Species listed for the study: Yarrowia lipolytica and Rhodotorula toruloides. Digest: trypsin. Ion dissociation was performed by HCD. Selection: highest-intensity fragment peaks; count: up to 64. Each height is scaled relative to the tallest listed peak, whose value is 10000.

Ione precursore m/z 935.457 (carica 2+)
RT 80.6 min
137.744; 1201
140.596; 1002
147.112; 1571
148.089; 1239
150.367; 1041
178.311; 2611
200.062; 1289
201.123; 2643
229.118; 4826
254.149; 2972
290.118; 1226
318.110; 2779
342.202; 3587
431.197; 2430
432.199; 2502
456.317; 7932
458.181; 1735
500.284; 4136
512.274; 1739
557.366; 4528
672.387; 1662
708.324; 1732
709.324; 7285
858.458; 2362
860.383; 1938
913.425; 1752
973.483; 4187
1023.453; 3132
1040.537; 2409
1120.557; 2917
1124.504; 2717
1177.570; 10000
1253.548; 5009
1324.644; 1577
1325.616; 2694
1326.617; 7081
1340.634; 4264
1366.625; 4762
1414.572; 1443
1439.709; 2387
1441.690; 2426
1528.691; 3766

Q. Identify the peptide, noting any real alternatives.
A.
  DLLSTYGFDGEN[Deamidated]TPIVK [99%]

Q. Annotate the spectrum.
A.
ion	m/z
y1	147.112
a2	201.123
b2	229.118
b3	342.202
y4	456.317
b5-H2O	512.274
y5	557.366
y6	672.387
y8	858.458
y9	973.483
y10	1120.557
y11	1177.570
y12	1340.634
y13	1441.690
y14	1528.691

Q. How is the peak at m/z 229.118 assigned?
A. The m/z 229.118 peak is b2, meaning the first 2 residues (DL), charge 1+.